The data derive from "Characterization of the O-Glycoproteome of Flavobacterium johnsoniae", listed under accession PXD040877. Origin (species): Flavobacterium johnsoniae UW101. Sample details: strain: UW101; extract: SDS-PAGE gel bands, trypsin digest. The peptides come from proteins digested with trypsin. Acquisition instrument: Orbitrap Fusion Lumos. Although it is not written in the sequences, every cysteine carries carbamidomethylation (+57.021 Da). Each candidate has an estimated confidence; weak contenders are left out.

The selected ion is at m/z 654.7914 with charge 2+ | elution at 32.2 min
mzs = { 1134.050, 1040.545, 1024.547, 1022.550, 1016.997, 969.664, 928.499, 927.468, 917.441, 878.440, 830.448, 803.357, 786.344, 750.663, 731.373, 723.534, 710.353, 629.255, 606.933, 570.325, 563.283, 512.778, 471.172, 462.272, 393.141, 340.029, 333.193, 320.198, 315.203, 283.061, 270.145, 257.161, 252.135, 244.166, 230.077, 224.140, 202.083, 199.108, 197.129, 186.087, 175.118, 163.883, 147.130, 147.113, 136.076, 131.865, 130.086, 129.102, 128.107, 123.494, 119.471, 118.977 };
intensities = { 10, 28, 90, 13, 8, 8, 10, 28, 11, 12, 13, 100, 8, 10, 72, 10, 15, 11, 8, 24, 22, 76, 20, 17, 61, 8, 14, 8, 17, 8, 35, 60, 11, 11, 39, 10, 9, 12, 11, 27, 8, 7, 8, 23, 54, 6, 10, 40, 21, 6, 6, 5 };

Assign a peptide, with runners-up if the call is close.
- NDYIPEDEWK - 0.98

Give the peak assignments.
129.10 y1-H2O; 130.09 y1-NH3; 136.08 immonium Y; 147.11 y1; 202.08 a2; 230.08 b2; 333.19 y2; 393.14 b3; 471.17 internal-PEDE; 803.36 y6

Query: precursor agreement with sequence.
A theoretical m/z of 654.7908 puts the error at +1.0 ppm.